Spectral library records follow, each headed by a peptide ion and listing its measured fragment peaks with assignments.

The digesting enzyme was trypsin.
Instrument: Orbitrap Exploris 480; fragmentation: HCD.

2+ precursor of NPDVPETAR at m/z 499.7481
(110.071, 165)
(115.087, 32)
(120.081, 111)
(122.081, 123)
(129.102, 454)
(130.086, 141)
(136.076, 95)
(147.113, 204)
(158.093, 33) "y1-NH3+"
(165.069, 50)
(166.060, 48)
(175.119, 306) "y1+"
(184.109, 32) "a2+"
(185.092, 38)
(186.088, 43)
(187.108, 34)
(187.143, 43)
(195.075, 80) "b2-NH3+"
(197.128, 45)
(209.141, 41)
(212.103, 133) "b2+"
(213.086, 154)
(214.118, 48)
(215.139, 47)
(227.102, 59)
(237.134, 78)
(240.134, 49)
(244.165, 62)
(255.145, 43)
(257.161, 35)
(258.144, 52)
(272.172, 999)
(274.187, 213)
(287.153, 126) "y5++"
(288.204, 39)
(292.095, 47)
(293.075, 47)
(294.146, 37)
(310.101, 63) "b3-NH3+"
(312.160, 35)
(322.138, 68)
(327.132, 49) "b3+"
(347.204, 62) "y3+"
(381.177, 34)
(450.229, 49)
(476.250, 44) "y4+"
(482.268, 32)
(482.720, 49)
(483.254, 80)
(491.745, 43)
(568.356, 54)
(573.297, 604) "y5+"
(578.256, 111)
(631.341, 34)
(640.308, 36)
(663.323, 50)
(672.369, 152) "y6+"
(697.330, 53)
(725.314, 62)
(753.385, 93)
(762.389, 79)
(787.385, 86) "y7+"
(825.394, 35)
(853.401, 32)
Probability correct: 0.99

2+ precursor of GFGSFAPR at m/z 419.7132
(110.071, 147)
(115.086, 54)
(120.080, 816) "imm(F)"
(129.101, 999)
(130.086, 147)
(136.075, 184)
(143.117, 56)
(147.112, 303)
(155.080, 50)
(157.096, 421)
(157.132, 110)
(159.112, 46)
(169.096, 37)
(175.118, 245) "y1+"
(177.101, 549) "a2+"
(183.148, 83)
(185.129, 39)
(185.164, 120)
(197.127, 41)
(201.122, 61)
(205.096, 114) "b2+"
(207.111, 125)
(211.143, 110)
(213.159, 45)
(214.085, 39)
(217.132, 145)
(218.149, 108)
(226.117, 340)
(235.106, 40)
(245.127, 74)
(246.179, 42)
(255.144, 137) "y2-NH3+"
(256.168, 40)
(272.170, 64) "y2+"
(274.118, 41)
(292.690, 199)
(325.187, 39)
(328.160, 39)
(339.200, 374)
(343.206, 92) "y3+"
(346.174, 74)
(354.688, 35)
(359.264, 122)
(363.692, 293)
(381.211, 82)
(394.174, 46)
(410.276, 78)
(438.269, 224)
(482.261, 181)
(487.323, 65)
(490.273, 95) "y4+"
(536.298, 40)
(537.331, 34)
(577.305, 69) "y5+"
(584.372, 712)
(616.313, 46) "y6-H2O+"
(628.356, 46)
(629.327, 281)
(634.326, 393) "y6+"
(657.435, 39)
(683.441, 174)
(724.357, 36)
(726.377, 180)
(728.463, 44)
Probability correct: 0.99

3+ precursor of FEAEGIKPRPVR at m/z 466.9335
(110.071, 147)
(120.080, 999) "imm(F)"
(122.081, 98)
(129.066, 76)
(129.102, 611)
(130.086, 133)
(136.076, 246)
(141.065, 95)
(143.118, 121)
(147.112, 297)
(155.082, 51)
(157.133, 109)
(159.076, 709)
(159.092, 83)
(171.076, 56)
(171.113, 53)
(173.092, 51)
(173.129, 76)
(175.119, 295) "y1+"
(181.097, 245)
(185.131, 62)
(185.165, 370)
(186.091, 60)
(187.071, 446)
(187.143, 93)
(189.087, 92)
(197.128, 144)
(199.180, 53)
(201.123, 57)
(204.134, 164)
(213.159, 97)
(215.139, 244)
(217.082, 126)
(235.144, 88)
(249.123, 304) "a2+"
(256.092, 67)
(274.100, 66)
(274.187, 53) "y2+"
(277.118, 138) "b2+"
(303.213, 78)
(320.711, 51)
(350.870, 102)
(373.231, 240)
(408.750, 97)
(416.298, 137)
(457.255, 55)
(461.799, 255) "y8++"
(500.282, 56)
(526.318, 191) "y9++"
(529.383, 259)
(530.401, 63)
(553.327, 65) "y10-NH3++"
(561.839, 673) "y10++"
(599.340, 54)
(607.366, 71) "y5-NH3+"
(617.355, 181) "y11-H2O++"
(626.360, 325) "y11++"
(642.391, 91)
(658.423, 190)
(659.438, 61)
(719.355, 272)
(745.455, 469)
(832.435, 75)
(870.506, 117)
Probability correct: 0.99